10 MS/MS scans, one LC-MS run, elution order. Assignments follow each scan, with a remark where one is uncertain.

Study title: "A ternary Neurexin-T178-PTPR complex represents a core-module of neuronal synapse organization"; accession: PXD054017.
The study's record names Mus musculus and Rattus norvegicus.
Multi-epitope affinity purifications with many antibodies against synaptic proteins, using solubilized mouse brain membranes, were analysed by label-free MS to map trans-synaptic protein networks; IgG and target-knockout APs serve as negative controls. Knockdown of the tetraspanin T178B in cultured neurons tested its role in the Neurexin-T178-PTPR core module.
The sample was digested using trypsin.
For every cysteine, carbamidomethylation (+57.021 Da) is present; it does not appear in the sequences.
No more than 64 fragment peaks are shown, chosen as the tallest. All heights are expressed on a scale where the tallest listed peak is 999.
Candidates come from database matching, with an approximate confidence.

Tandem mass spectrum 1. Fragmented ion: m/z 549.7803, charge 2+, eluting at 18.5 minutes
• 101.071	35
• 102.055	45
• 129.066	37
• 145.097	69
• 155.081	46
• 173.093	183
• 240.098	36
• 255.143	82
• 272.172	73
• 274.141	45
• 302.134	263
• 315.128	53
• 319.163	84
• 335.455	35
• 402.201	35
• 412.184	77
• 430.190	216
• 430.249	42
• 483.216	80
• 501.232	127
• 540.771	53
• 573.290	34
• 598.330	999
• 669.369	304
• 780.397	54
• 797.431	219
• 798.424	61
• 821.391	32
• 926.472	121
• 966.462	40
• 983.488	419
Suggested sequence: no confident match

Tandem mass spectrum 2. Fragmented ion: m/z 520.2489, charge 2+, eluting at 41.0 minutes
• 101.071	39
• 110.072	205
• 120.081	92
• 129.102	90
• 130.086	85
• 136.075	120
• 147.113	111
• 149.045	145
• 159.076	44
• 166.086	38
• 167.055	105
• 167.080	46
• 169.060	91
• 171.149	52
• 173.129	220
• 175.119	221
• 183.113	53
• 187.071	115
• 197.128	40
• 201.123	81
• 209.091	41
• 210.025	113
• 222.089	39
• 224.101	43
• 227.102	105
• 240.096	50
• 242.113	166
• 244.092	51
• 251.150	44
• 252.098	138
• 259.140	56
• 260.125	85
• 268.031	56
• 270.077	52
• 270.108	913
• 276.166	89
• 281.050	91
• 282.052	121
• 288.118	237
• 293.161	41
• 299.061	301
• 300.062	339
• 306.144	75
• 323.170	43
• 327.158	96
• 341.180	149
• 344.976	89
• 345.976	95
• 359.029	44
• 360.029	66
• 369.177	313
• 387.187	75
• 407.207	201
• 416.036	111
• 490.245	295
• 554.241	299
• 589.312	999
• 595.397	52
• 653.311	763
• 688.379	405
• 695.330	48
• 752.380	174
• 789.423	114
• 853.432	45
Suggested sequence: (+27.99)-SATVVM(+15.99)MTR
Reliability: highly likely
Formula: C41H74N12O15S2; Matched intensity: 58%; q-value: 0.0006; Stretches of unproven order: S1-A2
Annotation:
• 101.071	39 ?
• 110.072	205 ?
• 120.081	92 ?
• 129.102	90 ?
• 130.086	85 ?
• 136.075	120 ?
• 147.113	111 ?
• 149.045	145 ?
• 159.076	44 a2
• 166.086	38 ?
• 167.055	105 ?
• 167.080	46 ?
• 169.060	91 b2-H2O
• 171.149	52 ?
• 173.129	220 ?
• 175.119	221 y1
• 183.113	53 ?
• 187.071	115 b2
• 197.128	40 ?
• 201.123	81 ?
• 209.091	41 ?
• 210.025	113 ?
• 222.089	39 ?
• 224.101	43 ?
• 227.102	105 ?
• 240.096	50 ?
• 242.113	166 ?
• 244.092	51 ?
• 251.150	44 ?
• 252.098	138 ?
• 259.140	56 y2-NH3
• 260.125	85 a3
• 268.031	56 ?
• 270.077	52 ?
• 270.108	913 b3-H2O
• 276.166	89 y2
• 281.050	91 ?
• 282.052	121 ?
• 288.118	237 b3
• 293.161	41 ?
• 299.061	301 ?
• 300.062	339 ?
• 306.144	75 ?
• 323.170	43 ?
• 327.158	96 y5++
• 341.180	149 ?
• 344.976	89 ?
• 345.976	95 ?
• 359.029	44 ?
• 360.029	66 ?
• 369.177	313 b4-H2O
• 387.187	75 b4
• 407.207	201 y3
• 416.036	111 ?
• 490.245	295 y4-CH4SO
• 554.241	299 y4
• 589.312	999 y5-CH4SO
• 595.397	52 ?
• 653.311	763 y5
• 688.379	405 y6-CH4SO
• 695.330	48 ?
• 752.380	174 y6
• 789.423	114 y7-CH4SO
• 853.432	45 y7

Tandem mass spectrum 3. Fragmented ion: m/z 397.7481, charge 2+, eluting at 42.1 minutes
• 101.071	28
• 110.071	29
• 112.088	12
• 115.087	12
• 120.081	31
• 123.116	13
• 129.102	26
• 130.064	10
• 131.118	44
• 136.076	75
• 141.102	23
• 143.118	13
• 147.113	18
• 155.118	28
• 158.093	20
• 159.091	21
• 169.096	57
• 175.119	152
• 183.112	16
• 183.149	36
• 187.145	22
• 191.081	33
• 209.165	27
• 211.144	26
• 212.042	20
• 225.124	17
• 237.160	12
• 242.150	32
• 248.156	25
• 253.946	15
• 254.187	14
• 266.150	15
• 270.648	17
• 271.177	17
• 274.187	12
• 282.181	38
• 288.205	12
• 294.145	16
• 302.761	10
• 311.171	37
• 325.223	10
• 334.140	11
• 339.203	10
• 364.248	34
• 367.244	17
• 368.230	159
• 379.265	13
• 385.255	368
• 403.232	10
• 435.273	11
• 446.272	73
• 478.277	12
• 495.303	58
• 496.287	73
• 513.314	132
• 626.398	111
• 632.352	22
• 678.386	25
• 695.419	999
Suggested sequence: VT(-18.01)VAGPLR
Reliability: highly likely
Formula: C36H63N11O9; Matched intensity: 68%; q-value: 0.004; Stretches of unproven order: A4-G5
Annotation:
• 101.071	28 ?
• 110.071	29 ?
• 112.088	12 R-NH3 immonium
• 115.087	12 ?
• 120.081	31 ?
• 123.116	13 ?
• 129.102	26 ?
• 130.064	10 ?
• 131.118	44 ?
• 136.076	75 ?
• 141.102	23 ?
• 143.118	13 ?
• 147.113	18 ?
• 155.118	28 a2
• 158.093	20 y1-NH3
• 159.091	21 ?
• 169.096	57 ?
• 175.119	152 y1
• 183.112	16 b2
• 183.149	36 int PL-CO
• 187.145	22 ?
• 191.081	33 ?
• 209.165	27 ?
• 211.144	26 int PL
• 212.042	20 ?
• 225.124	17 ?
• 237.160	12 ?
• 242.150	32 ?
• 248.156	25 ?
• 253.946	15 ?
• 254.187	14 a3
• 266.150	15 ?
• 270.648	17 ?
• 271.177	17 y2-NH3
• 274.187	12 ?
• 282.181	38 b3
• 288.205	12 y2
• 294.145	16 ?
• 302.761	10 ?
• 311.171	37 int T(-18.01)VAG
• 325.223	10 ?
• 334.140	11 ?
• 339.203	10 int AGPL
• 364.248	34 ?
• 367.244	17 y3-H2O
• 368.230	159 y3-NH3
• 379.265	13 ?
• 385.255	368 y3
• 403.232	10 ?
• 435.273	11 ?
• 446.272	73 ?
• 478.277	12 ?
• 495.303	58 ?
• 496.287	73 y5-NH3
• 513.314	132 y5
• 626.398	111 ?
• 632.352	22 ?
• 678.386	25 y7-NH3
• 695.419	999 y7

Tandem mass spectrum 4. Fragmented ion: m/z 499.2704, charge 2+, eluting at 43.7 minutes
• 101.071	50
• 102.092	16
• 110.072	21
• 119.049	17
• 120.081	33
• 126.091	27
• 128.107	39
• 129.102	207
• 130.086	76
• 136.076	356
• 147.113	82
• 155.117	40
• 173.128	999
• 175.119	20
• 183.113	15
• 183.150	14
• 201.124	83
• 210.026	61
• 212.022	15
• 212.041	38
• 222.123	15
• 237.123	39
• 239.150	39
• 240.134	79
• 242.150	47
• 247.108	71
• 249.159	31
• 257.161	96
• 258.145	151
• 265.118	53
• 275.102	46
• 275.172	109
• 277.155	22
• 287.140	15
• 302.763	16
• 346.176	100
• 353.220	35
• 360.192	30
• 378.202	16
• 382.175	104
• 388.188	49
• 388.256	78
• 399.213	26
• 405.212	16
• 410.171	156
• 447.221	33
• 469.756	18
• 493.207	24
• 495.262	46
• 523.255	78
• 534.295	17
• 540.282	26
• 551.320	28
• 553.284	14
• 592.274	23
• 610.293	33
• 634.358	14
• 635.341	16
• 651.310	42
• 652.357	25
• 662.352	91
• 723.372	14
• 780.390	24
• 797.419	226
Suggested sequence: SLYT(-18.01)YIQK
Reliability: about even
Annotation:
• 101.071	50 Q immonium
• 102.092	16 ?
• 110.072	21 ?
• 119.049	17 ?
• 120.081	33 ?
• 126.091	27 ?
• 128.107	39 ?
• 129.102	207 y1-H2O
• 130.086	76 y1-NH3
• 136.076	356 Y immonium
• 147.113	82 y1
• 155.117	40 ?
• 173.128	999 a2
• 175.119	20 ?
• 183.113	15 b2-H2O
• 183.150	14 ?
• 201.124	83 b2
• 210.026	61 ?
• 212.022	15 ?
• 212.041	38 ?
• 222.123	15 ?
• 237.123	39 ?
• 239.150	39 ?
• 240.134	79 ?
• 242.150	47 int IQ
• 247.108	71 int YT(-18.01)
• 249.159	31 int LY-CO
• 257.161	96 y2-H2O
• 258.145	151 y2-NH3
• 265.118	53 ?
• 275.102	46 ?
• 275.172	109 y2
• 277.155	22 int LY
• 287.140	15 ?
• 302.763	16 ?
• 346.176	100 b3-H2O
• 353.220	35 ?
• 360.192	30 int LYT(-18.01)
• 378.202	16 ?
• 382.175	104 ?
• 388.188	49 ?
• 388.256	78 y3
• 399.213	26 y6++
• 405.212	16 int YIQ
• 410.171	156 int YT(-18.01)Y
• 447.221	33 b4
• 469.756	18 ?
• 493.207	24 ?
• 495.262	46 ?
• 523.255	78 int LYT(-18.01)Y
• 534.295	17 y4-NH3
• 540.282	26 ?
• 551.320	28 y4
• 553.284	14 ?
• 592.274	23 b5-H2O
• 610.293	33 b5
• 634.358	14 y5
• 635.341	16 ?
• 651.310	42 ?
• 652.357	25 ?
• 662.352	91 ?
• 723.372	14 b6
• 780.390	24 y6-NH3
• 797.419	226 y6

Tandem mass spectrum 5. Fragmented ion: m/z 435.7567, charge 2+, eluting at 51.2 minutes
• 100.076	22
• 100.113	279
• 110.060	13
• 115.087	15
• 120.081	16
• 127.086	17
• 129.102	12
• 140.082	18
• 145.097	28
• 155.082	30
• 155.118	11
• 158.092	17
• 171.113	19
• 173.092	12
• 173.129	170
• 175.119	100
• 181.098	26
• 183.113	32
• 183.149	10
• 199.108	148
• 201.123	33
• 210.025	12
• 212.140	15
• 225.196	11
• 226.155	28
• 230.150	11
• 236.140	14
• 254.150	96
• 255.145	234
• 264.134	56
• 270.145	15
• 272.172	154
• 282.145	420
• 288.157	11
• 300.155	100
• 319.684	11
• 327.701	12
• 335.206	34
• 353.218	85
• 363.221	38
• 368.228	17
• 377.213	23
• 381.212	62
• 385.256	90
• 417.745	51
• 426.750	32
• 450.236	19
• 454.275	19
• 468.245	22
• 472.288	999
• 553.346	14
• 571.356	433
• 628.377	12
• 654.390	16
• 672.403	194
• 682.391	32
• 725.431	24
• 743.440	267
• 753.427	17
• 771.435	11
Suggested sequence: no peptide assigned

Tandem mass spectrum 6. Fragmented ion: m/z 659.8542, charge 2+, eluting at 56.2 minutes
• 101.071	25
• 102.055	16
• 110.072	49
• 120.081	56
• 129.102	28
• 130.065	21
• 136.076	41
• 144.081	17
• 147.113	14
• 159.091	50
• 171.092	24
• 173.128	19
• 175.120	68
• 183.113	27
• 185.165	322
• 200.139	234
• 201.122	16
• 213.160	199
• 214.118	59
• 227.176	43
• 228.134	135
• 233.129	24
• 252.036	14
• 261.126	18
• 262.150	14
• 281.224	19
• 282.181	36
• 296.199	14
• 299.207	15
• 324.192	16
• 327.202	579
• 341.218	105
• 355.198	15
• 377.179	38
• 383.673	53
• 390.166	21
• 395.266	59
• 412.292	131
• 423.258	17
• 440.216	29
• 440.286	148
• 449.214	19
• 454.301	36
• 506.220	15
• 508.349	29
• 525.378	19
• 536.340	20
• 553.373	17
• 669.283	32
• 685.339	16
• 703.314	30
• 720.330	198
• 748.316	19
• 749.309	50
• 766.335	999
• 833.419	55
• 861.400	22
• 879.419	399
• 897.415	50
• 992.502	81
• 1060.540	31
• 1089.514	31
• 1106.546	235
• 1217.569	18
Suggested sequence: LVNILPYES(+27.99)SR
Reliability: highly likely
Runners-up: LVNILPYESS(+27.99)R [less likely]
These differ only in where the modification sits.
Formula: C59H95N15O19; Matched intensity: 79%; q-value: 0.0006; Stretches of unproven order: L1-V2
Annotation, assuming the first:
• 101.071	25 ?
• 102.055	16 E immonium
• 110.072	49 ?
• 120.081	56 ?
• 129.102	28 ?
• 130.065	21 ?
• 136.076	41 Y immonium
• 144.081	17 ?
• 147.113	14 ?
• 159.091	50 ?
• 171.092	24 ?
• 173.128	19 ?
• 175.120	68 y1
• 183.113	27 ?
• 185.165	322 a2
• 200.139	234 int NI-CO
• 201.122	16 ?
• 213.160	199 b2
• 214.118	59 int VN
• 227.176	43 int IL
• 228.134	135 int NI
• 233.129	24 ?
• 252.036	14 ?
• 261.126	18 ?
• 262.150	14 y2
• 281.224	19 ?
• 282.181	36 ?
• 296.199	14 ?
• 299.207	15 a3
• 324.192	16 ?
• 327.202	579 b3
• 341.218	105 int NIL
• 355.198	15 ?
• 377.179	38 y3
• 383.673	53 y6++
• 390.166	21 int PYE
• 395.266	59 ?
• 412.292	131 a4
• 423.258	17 b4-NH3
• 440.216	29 y7++
• 440.286	148 b4
• 449.214	19 ?
• 454.301	36 ?
• 506.220	15 y4
• 508.349	29 ?
• 525.378	19 a5
• 536.340	20 b5-NH3
• 553.373	17 b5
• 669.283	32 y5
• 685.339	16 ?
• 703.314	30 ?
• 720.330	198 ?
• 748.316	19 ?
• 749.309	50 y6-NH3
• 766.335	999 y6
• 833.419	55 ?
• 861.400	22 ?
• 879.419	399 y7
• 897.415	50 ?
• 992.502	81 y8
• 1060.540	31 ?
• 1089.514	31 y9-NH3
• 1106.546	235 y9
• 1217.569	18 ?

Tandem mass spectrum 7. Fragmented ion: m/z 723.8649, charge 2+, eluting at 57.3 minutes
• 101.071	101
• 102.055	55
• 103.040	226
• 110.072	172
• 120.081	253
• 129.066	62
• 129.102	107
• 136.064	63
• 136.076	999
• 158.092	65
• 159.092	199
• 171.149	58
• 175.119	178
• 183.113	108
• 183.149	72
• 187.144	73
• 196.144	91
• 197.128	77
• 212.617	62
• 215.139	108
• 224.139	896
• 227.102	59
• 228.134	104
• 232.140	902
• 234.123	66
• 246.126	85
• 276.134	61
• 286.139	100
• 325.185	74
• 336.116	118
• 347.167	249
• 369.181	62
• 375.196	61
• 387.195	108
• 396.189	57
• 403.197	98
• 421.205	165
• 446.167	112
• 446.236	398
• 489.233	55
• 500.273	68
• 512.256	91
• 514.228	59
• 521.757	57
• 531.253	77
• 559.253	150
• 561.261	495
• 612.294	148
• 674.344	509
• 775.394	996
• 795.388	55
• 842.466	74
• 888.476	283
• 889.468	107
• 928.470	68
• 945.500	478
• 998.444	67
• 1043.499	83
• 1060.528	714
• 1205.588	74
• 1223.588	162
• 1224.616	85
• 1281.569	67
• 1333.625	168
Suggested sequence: IQYN(-17.03)GLTLDVDGR
Reliability: more likely than not
Runners-up: IQ(-17.03)YNGLTLDVDGR [less likely]
These differ only in where the modification sits.
Annotation, assuming the first:
• 101.071	101 Q immonium
• 102.055	55 ?
• 103.040	226 ?
• 110.072	172 ?
• 120.081	253 ?
• 129.066	62 ?
• 129.102	107 ?
• 136.064	63 ?
• 136.076	999 Y immonium
• 158.092	65 y1-NH3
• 159.092	199 ?
• 171.149	58 ?
• 175.119	178 y1
• 183.113	108 ?
• 183.149	72 ?
• 187.144	73 int LT-CO
• 196.144	91 ?
• 197.128	77 int LT-H2O
• 212.617	62 ?
• 215.139	108 int LT
• 224.139	896 b2-H2O
• 227.102	59 ?
• 228.134	104 ?
• 232.140	902 y2
• 234.123	66 ?
• 246.126	85 ?
• 276.134	61 ?
• 286.139	100 ?
• 325.185	74 ?
• 336.116	118 ?
• 347.167	249 y3
• 369.181	62 ?
• 375.196	61 ?
• 387.195	108 b3-H2O
• 396.189	57 ?
• 403.197	98 ?
• 421.205	165 ?
• 446.167	112 int QYN(-17.03)G
• 446.236	398 y4
• 489.233	55 ?
• 500.273	68 ?
• 512.256	91 ?
• 514.228	59 ?
• 521.757	57 y10++
• 531.253	77 a5
• 559.253	150 b5
• 561.261	495 y5
• 612.294	148 ?
• 674.344	509 y6
• 775.394	996 y7
• 795.388	55 ?
• 842.466	74 ?
• 888.476	283 y8
• 889.468	107 ?
• 928.470	68 y9-NH3
• 945.500	478 y9
• 998.444	67 ?
• 1043.499	83 ?
• 1060.528	714 ?
• 1205.588	74 y11
• 1223.588	162 ?
• 1224.616	85 ?
• 1281.569	67 ?
• 1333.625	168 y12

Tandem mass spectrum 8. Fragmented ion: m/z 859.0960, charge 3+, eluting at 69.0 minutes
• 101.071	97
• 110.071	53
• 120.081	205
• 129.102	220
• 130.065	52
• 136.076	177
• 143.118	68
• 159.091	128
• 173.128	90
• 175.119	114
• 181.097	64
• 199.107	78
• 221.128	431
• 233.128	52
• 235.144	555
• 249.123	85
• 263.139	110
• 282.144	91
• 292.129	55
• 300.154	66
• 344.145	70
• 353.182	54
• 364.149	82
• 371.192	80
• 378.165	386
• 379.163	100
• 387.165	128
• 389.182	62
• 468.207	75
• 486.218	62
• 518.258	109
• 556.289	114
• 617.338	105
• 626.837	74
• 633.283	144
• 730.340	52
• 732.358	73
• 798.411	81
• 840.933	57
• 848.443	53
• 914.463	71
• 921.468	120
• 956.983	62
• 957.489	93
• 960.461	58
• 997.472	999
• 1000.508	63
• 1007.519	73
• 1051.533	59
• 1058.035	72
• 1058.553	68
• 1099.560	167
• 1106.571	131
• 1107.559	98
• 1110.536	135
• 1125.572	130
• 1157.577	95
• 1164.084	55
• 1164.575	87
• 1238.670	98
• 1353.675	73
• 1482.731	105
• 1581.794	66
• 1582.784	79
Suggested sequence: not identified

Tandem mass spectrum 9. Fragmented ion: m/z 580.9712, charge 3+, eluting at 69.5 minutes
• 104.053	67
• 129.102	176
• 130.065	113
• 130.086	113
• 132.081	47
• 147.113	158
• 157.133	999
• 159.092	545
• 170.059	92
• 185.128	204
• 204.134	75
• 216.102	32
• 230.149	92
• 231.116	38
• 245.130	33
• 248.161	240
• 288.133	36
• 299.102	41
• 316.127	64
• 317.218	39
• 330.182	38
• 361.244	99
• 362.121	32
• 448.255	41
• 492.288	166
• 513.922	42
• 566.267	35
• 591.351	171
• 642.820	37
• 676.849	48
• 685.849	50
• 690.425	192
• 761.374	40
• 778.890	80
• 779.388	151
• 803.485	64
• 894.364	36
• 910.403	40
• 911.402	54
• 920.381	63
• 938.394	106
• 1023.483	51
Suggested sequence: ALWENNSTIVVMLTK with a sodium ion in place of a proton (+21.982 Da) (unlocalised)
Reliability: highly likely
Annotation:
• 104.053	67 M immonium
• 129.102	176 y1-H2O
• 130.065	113 ?
• 130.086	113 y1-NH3
• 132.081	47 ?
• 147.113	158 y1
• 157.133	999 a2
• 159.092	545 W immonium
• 170.059	92 ?
• 185.128	204 b2
• 204.134	75 ?
• 216.102	32 ?
• 230.149	92 y2-H2O
• 231.116	38 int VM
• 245.130	33 int ML
• 248.161	240 y2
• 288.133	36 ?
• 299.102	41 ?
• 316.127	64 int NNS
• 317.218	39 ?
• 330.182	38 int VVM
• 361.244	99 y3
• 362.121	32 ?
• 448.255	41 ?
• 492.288	166 y4
• 513.922	42 ?
• 566.267	35 ?
• 591.351	171 y5
• 642.820	37 ?
• 676.849	48 y12-H2O++
• 685.849	50 y12++
• 690.425	192 y6
• 761.374	40 ?
• 778.890	80 y13++
• 779.388	151 ?
• 803.485	64 ?
• 894.364	36 ?
• 910.403	40 a8
• 911.402	54 ?
• 920.381	63 b8-H2O
• 938.394	106 b8
• 1023.483	51 ?

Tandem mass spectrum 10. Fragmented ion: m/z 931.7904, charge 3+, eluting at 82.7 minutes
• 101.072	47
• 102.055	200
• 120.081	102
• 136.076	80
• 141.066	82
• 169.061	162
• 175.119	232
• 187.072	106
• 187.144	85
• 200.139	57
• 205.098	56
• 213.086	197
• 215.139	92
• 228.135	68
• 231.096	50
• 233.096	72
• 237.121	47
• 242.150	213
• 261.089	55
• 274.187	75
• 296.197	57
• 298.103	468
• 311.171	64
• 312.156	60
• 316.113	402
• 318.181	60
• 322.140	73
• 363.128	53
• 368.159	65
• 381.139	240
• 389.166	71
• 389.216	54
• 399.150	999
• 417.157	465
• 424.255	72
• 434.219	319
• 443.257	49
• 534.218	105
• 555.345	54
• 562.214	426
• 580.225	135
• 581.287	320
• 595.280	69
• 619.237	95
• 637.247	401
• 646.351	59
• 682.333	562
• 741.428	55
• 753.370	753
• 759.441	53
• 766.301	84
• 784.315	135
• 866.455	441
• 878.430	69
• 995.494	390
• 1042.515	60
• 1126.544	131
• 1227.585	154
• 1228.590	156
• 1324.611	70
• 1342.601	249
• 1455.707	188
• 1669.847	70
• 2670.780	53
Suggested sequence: (+27.99)-GTETYGFIQVTLLDTMELATFCVR
Reliability: highly likely
Formula: C124H193N29O40S2; Matched intensity: 88%; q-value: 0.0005; Stretches of unproven order: G1-T2, I8-V10, T11-L12
Annotation:
• 101.072	47 Q immonium
• 102.055	200 E immonium
• 120.081	102 F immonium
• 136.076	80 Y immonium
• 141.066	82 ?
• 169.061	162 b2-H2O
• 175.119	232 y1
• 187.072	106 b2
• 187.144	85 int TL-CO
• 200.139	57 int QV-CO
• 205.098	56 int GF
• 213.086	197 int TE-H2O
• 215.139	92 int TL
• 228.135	68 int QV
• 231.096	50 int TE
• 233.096	72 int TM
• 237.121	47 ?
• 242.150	213 int IQ
• 261.089	55 int ME
• 274.187	75 y2
• 296.197	57 ?
• 298.103	468 b3-H2O
• 311.171	64 ?
• 312.156	60 ?
• 316.113	402 b3
• 318.181	60 int GFI
• 322.140	73 int TYG
• 363.128	53 ?
• 368.159	65 int YGF
• 381.139	240 ?
• 389.166	71 a4
• 389.216	54 int FIQ
• 399.150	999 b4-H2O
• 417.157	465 b4
• 424.255	72 ?
• 434.219	319 y3
• 443.257	49 ?
• 534.218	105 ?
• 555.345	54 ?
• 562.214	426 b5-H2O
• 580.225	135 b5
• 581.287	320 y4
• 595.280	69 ?
• 619.237	95 b6-H2O
• 637.247	401 b6
• 646.351	59 ?
• 682.333	562 y5
• 741.428	55 ?
• 753.370	753 y6
• 759.441	53 ?
• 766.301	84 b7-H2O
• 784.315	135 b7
• 866.455	441 y7
• 878.430	69 ?
• 995.494	390 y8
• 1042.515	60 ?
• 1126.544	131 y9
• 1227.585	154 y10
• 1228.590	156 y10 isotope
• 1324.611	70 y11-H2O
• 1342.601	249 y11
• 1455.707	188 y12
• 1669.847	70 y14
• 2670.780	53 ?